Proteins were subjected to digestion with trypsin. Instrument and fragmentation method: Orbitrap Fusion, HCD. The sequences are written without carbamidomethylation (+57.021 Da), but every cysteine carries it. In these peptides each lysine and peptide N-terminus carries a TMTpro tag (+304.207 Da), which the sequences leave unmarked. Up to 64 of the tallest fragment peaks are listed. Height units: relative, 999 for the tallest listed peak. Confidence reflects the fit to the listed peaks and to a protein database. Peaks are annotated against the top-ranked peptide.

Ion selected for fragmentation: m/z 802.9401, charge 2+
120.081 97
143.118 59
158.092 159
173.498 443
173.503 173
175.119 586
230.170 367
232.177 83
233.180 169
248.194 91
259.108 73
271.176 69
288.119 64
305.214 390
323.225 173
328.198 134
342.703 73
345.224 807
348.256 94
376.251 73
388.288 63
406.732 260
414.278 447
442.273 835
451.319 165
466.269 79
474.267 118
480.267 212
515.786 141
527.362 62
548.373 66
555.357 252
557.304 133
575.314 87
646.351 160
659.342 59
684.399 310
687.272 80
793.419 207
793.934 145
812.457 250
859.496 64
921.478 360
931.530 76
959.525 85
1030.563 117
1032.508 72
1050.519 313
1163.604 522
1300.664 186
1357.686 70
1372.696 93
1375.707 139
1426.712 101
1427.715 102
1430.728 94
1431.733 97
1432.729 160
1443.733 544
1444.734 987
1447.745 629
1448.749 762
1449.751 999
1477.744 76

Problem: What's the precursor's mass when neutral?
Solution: 1603.866 Da, where the mass equals 2 times (m/z − 1.00728).

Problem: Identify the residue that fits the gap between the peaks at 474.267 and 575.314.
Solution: Measured gap 101.047 versus residue mass 101.048: a match to threonine (T).

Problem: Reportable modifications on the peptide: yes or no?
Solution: No, there is none to report.

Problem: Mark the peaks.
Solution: 120.08 (immonium F); 158.09 (y1-NH3); 175.12 (y1); 271.18 (y2-NH3); 288.12 (internal TEG); 305.21 (tag ion); 328.20 (y3-NH3); 345.22 (y3); 414.28 (a1); 442.27 (b1); 474.27 (y4); 480.27 (b5++); 515.79 (b6++); 527.36 (a2); 555.36 (b2); 557.30 (y5-H2O); 575.31 (y5); 646.35 (y6); 659.34 (b9++); 684.40 (b3); 793.42 (y7); 793.93 (precursor-H2O++); 812.46 (b4); 921.48 (y8); 931.53 (a5); 959.53 (b5); 1030.56 (b6); 1032.51 (y9-H2O); 1050.52 (y9); 1163.60 (y10)

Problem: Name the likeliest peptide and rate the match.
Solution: {"HLEQFATEGLR": "99%"}

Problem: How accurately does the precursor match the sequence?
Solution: The calculated m/z comes out at 802.9394, for an error of +0.8 ppm.

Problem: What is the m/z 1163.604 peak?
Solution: Ion: y10. m/z: 1163.604. Corresponds to the last 10 residues (LEQFATEGLR), charge 1+.

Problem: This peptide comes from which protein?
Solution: Phospholipid-transporting ATPase (Atp8a1, A6JDA0), residues 580 to 590.

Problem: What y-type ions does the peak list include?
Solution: y1, y3, y4, y5, y6, y7, y8, y9 and y10.